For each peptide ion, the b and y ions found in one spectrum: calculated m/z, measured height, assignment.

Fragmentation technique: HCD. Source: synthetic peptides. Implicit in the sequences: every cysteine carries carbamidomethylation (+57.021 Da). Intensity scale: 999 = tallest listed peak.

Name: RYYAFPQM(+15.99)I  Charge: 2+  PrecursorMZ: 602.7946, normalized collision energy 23
	132.102; 20 y1
	279.137; 240 y2
	399.700; 10 b6^2+
	407.196; 20 y3
	463.730; 140 b7^2+
	483.235; 40 b3
	504.249; 599 y4
	537.247; 340 b8^2+
	554.272; 100 b4
	651.317; 70 y5
	701.341; 999 b5
	722.354; 10 y6
	798.393; 30 b6
	926.452; 370 b7
	1073.487; 60 b8

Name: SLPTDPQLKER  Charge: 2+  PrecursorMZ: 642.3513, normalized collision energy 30
	175.119; 20 y1
	201.123; 50 b2
	385.730; 80 y6^2+
	432.257; 10 y3
	443.243; 40 y7^2+
	493.767; 30 y8^2+
	542.293; 999 y9^2+
	545.341; 20 y4
	598.835; 20 y10^2+
	770.452; 300 y6
	885.479; 60 y7
	986.527; 60 y8
	1083.579; 190 y9

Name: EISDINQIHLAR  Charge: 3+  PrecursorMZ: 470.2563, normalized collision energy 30
	175.119; 200 y1
	243.134; 80 b2
	246.156; 190 y2
	248.653; 70 y4^2+
	305.195; 50 y5^2+
	359.240; 300 y3
	369.224; 50 y6^2+
	426.246; 759 y7^2+
	482.788; 619 y8^2+
	496.299; 999 y4
	540.301; 250 y9^2+
	583.817; 659 y10^2+
	609.383; 519 y5
	737.442; 280 y6
	851.485; 440 y7
	964.569; 50 y8

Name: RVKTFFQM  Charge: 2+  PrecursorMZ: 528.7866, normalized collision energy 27
	150.058; 200 y1
	256.177; 133 b2
	278.117; 400 y2
	384.272; 200 b3
	390.232; 133 b6^2+
	425.185; 133 y3
	454.261; 733 b7^2+
	485.319; 133 b4
	632.388; 400 b5
	779.456; 999 b6
	907.515; 200 b7

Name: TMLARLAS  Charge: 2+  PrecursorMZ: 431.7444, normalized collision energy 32
	106.050; 30 y1
	177.087; 10 y2
	233.095; 140 b2
	446.272; 30 y4
	517.309; 310 y5
	573.318; 30 b5
	630.393; 999 y6
	761.434; 100 y7

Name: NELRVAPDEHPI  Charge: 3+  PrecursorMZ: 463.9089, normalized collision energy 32
	132.102; 50 y1
	229.155; 999 y2
	244.093; 90 b2
	257.143; 90 b4^2+
	306.677; 20 b5^2+
	354.172; 460 y6^2+
	366.214; 90 y3
	495.256; 200 y4
	513.278; 200 b4
	517.275; 60 y9^2+
	573.817; 170 y10^2+
	610.283; 250 y5
	612.346; 120 b5
	629.812; 20 b11^2+
	638.338; 80 y11^2+
	683.383; 120 b6
	707.336; 669 y6
	778.373; 30 y7
	895.463; 20 b8
	1024.506; 30 b9

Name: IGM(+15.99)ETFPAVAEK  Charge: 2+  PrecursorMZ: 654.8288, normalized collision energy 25
	147.113; 100 y1
	171.113; 70 b2
	276.155; 110 y2
	318.148; 290 b3
	347.193; 390 y3
	446.261; 90 y4
	447.191; 220 b4
	517.298; 40 y5
	548.238; 120 b5
	569.776; 659 y10^2+
	598.287; 270 y11^2+
	614.351; 999 y6
	695.307; 170 b6
	761.419; 629 y7
	792.360; 20 b7
	862.467; 659 y8
	962.465; 100 b9
	991.509; 619 y9
	1033.502; 30 b10
	1138.545; 40 y10
	1162.545; 20 b11
	1195.566; 260 y11

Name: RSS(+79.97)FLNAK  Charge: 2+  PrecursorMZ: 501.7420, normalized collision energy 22
	147.113; 609 y1
	218.150; 539 y2
	244.140; 450 b2
	332.193; 599 y3
	336.149; 70 b5^2+
	411.139; 240 b3
	428.689; 80 b7^2+
	445.277; 160 y4
	592.345; 789 y5
	671.291; 619 b5
	759.344; 340 y6
	785.334; 769 b6
	856.371; 999 b7

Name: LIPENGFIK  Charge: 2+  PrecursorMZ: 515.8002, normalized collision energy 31
	147.113; 90 y1
	227.175; 160 b2
	260.197; 30 y2
	402.716; 999 y7^2+
	407.265; 20 y3
	464.287; 60 y4
	578.330; 170 y5
	707.372; 150 y6
	804.425; 849 y7

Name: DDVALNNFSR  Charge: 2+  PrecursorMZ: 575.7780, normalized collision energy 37
	175.119; 170 y1
	231.061; 549 b2
	262.151; 100 y2
	330.130; 470 b3
	401.167; 110 b4
	409.219; 100 y3
	523.262; 170 y4
	637.305; 659 y5
	750.389; 709 y6
	821.426; 999 y7
	920.495; 90 y8